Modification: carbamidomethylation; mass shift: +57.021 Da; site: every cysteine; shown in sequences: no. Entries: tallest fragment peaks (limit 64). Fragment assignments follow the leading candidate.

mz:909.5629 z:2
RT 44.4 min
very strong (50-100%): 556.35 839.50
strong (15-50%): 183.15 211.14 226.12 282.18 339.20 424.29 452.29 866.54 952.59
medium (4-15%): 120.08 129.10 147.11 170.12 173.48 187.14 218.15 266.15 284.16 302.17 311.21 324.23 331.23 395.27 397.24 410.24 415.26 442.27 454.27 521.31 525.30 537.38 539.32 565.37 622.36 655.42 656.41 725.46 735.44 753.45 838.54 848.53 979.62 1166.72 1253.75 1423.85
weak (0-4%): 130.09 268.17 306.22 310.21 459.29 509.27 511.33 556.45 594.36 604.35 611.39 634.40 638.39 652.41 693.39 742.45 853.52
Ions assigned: 147.11 y1; 218.15 y2; 331.23 y3; 459.29 y4; 556.35 y5; 655.42 y6; 742.45 y7; 839.50 y8; 952.59 y9; 1166.72 y10; 1253.75 y11; 1423.85 y13; 211.14 b2; 324.23 b3; 395.27 b4; 452.29 b5; 565.37 b6; 652.41 b7; 866.54 b8; 979.62 b9; 129.10 y1-18; 130.09 y1-17; 442.27 y4-17; 539.32 y5-17; 638.39 y6-17; 306.22 b3-18; 634.40 b7-18; 848.53 b8-18; 735.44 b14-18^2; 183.15 a2; 424.29 a5; 537.38 a6; 838.54 a8; 226.12 int. PQ; 266.15 int. PSV-18; 282.18 int. PLA; 284.16 int. PSV; 302.17 int. SK(hib); 339.20 int. PQI; 397.24 int. LPSV; 410.24 int. PQIA; 415.26 int. LSK(hib); 509.27 int. PSVPQ; 622.36 int. PSVPQI
Shortlist:
* IPLAGLSK(hib)LPSVPQIAK, probable
Modifications: hydroxyisobutyrylation on K8; Theoretical neutral mass: 1817.1026 Da; Error: +4.7 ppm; Matched intensity: 86%; Cleavages seen: 15 of 16; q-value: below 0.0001; Taxon: Mus musculus

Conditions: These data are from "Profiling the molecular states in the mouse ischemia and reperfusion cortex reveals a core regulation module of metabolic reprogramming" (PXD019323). Sampled organism(s): Mus musculus. Digested with trypsin. Measured on Q Exactive Plus (HCD).